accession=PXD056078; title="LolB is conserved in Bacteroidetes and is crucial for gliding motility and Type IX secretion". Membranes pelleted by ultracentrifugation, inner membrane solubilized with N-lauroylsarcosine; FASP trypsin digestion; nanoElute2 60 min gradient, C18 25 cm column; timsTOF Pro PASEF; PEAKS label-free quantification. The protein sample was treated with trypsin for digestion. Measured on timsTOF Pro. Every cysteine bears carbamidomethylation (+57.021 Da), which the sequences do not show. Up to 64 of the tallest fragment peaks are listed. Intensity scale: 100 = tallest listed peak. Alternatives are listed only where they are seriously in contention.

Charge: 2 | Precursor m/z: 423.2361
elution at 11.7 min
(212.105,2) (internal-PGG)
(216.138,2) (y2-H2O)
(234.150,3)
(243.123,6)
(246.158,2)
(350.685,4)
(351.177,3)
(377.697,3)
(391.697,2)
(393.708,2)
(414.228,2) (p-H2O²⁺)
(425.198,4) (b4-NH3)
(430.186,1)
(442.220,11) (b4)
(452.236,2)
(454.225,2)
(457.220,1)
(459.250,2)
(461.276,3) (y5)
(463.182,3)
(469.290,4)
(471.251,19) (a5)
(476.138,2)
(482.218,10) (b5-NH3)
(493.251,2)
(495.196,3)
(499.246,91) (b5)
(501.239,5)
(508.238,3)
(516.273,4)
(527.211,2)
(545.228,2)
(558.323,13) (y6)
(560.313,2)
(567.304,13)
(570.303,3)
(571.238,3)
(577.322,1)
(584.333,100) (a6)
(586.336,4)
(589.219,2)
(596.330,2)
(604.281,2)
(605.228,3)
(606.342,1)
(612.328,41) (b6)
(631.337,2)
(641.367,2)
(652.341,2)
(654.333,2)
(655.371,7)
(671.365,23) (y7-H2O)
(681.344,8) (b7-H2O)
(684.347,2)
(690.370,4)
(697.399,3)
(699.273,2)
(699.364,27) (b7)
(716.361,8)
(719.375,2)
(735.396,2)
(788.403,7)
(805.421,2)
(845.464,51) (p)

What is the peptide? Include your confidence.
RMPGGISK
Assignment confidence: firm, 99%

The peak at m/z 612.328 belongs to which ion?
At m/z 612.328: b6, corresponding to the first 6 residues (RMPGGI), charge 1+.

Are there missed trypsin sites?
1 found, after R1.

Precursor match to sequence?
Taking 423.2367 as the calculated m/z, the error equals -1.5 ppm.

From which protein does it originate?
BatC-like protein (Fjoh_0721, A5FM13), residues 214 to 221.